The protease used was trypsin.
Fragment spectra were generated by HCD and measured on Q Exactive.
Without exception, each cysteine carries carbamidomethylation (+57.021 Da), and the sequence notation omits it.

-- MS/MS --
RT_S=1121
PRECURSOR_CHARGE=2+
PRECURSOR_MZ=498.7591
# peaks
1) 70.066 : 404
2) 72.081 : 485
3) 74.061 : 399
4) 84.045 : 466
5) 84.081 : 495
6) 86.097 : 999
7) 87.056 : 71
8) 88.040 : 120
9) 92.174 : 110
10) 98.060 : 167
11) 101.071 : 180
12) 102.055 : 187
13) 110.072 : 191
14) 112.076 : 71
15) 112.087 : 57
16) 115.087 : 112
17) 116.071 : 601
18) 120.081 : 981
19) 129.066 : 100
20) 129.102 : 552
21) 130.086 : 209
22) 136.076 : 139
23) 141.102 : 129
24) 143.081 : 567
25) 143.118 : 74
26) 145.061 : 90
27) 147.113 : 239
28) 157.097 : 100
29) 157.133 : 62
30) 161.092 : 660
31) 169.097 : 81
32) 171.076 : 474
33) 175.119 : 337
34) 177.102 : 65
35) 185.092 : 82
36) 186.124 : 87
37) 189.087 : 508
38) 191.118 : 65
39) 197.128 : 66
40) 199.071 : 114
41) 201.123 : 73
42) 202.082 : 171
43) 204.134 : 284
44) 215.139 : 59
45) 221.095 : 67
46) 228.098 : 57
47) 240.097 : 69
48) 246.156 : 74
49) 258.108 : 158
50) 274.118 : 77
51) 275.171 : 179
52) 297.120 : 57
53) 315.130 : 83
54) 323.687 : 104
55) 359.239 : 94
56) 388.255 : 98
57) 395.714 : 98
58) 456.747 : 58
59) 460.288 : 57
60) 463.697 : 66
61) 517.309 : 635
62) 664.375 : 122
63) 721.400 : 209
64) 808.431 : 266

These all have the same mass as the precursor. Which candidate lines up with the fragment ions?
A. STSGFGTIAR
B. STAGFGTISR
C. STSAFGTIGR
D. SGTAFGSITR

Option A, STSGFGTIAR.

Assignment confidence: 99%
Explained peaks: 86.097 immonium L/I; 120.081 immonium F; 161.092 a2; 517.309 y5; 189.087 b2; 171.076 b2-H2O; 74.061 immonium T; 175.119 y1; 808.431 y8; 721.400 y7; 258.108 b3-H2O; 664.375 y6; 323.687 y6-H2O++; 395.714 y8-H2O++; 359.239 y3; 145.061 internal-SG; 315.130 b4-H2O; 246.156 y2; 197.128 internal-TI-H2O; 215.139 internal-TI; 112.087 immonium R-NH3; 460.288 y4